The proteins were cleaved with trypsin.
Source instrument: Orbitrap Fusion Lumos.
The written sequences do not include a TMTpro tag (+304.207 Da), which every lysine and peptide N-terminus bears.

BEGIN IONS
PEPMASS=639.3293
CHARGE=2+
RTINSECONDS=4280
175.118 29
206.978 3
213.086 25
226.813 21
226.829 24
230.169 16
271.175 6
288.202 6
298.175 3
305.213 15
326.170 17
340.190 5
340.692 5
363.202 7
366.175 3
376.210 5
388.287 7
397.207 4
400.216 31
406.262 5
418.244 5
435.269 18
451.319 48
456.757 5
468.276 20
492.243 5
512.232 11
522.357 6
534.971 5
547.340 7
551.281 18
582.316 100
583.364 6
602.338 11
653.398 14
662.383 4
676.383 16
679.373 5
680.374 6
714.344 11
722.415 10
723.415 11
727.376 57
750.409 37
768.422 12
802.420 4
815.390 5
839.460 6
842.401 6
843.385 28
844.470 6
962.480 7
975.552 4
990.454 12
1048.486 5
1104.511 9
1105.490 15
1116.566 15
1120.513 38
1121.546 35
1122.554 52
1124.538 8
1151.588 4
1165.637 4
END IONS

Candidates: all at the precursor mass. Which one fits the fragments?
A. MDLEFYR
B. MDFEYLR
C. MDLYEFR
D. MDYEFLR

Answer: D
Looking at matched b and y ions, we get 4 for A, 6 for B, 4 for C and 9 for D.

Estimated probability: 99%
Fragment matches: y5 at 727.376, y1 at 175.118, b4 at 843.385, b2 at 551.281, y3 at 435.269, intact tag at 305.213, b5 at 990.454, b3 at 714.344, y2 at 288.202, y6 at 842.401, y2-NH3 at 271.175, a4 at 815.390, y3-NH3 at 418.244
Further peaks fit a co-eluting peptide: YNPAPDLADAMK (3+, m/z 638.68): y1 at 451.319, b2 at 582.316, y3 at 653.398, b3 at 679.373, b4 at 750.409, y4 at 768.422, y5 at 839.460